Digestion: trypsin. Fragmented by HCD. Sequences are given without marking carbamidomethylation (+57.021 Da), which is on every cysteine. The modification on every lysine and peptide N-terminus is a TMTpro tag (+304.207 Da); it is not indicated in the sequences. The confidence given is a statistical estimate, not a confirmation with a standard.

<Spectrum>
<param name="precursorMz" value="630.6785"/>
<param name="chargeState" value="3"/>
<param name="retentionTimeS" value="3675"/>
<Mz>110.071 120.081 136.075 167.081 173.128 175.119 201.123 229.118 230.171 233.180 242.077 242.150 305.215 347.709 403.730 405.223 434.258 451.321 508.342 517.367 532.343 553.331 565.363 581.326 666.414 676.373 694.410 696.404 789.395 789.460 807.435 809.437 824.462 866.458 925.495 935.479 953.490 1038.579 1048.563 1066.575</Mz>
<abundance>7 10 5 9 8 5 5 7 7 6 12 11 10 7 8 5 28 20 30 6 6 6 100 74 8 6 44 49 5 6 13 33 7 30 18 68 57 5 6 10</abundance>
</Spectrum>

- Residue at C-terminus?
  Lysine, written K.

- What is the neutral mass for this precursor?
  In daltons, 1889.014, from (m/z − 1.00728) × 3.

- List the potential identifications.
  EFIDGSLQMGGK (prob. 99%)

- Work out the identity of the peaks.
  120.08 (immonium F), 173.13 (int SL-CO), 201.12 (int SL), 229.12 (int ID), 242.15 (int LQ), 305.22 (intact tag), 434.26 (b1), 451.32 (y1), 508.34 (y2), 553.33 (a2), 565.36 (y3), 581.33 (b2), 666.41 (a3), 694.41 (b3), 696.40 (y4), 807.44 (y5-NH3), 809.44 (b4), 824.46 (y5), 866.46 (b5), 925.50 (a6), 935.48 (b6-H2O), 953.49 (b6), 1038.58 (a7), 1048.56 (b7-H2O), 1066.58 (b7)

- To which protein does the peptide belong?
  Serine/threonine/tyrosine-interacting protein (STYX, Q8WUJ0), residues 104 to 115.

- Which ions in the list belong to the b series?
  b1, b2, b3, b4, b5, b6 and b7.

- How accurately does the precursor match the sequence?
  The expected m/z is 630.6811, making the error -4.1 ppm.

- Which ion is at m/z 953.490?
  You are looking at b6 at m/z 953.490, which corresponds to the first 6 residues (EFIDGS), charge 1+.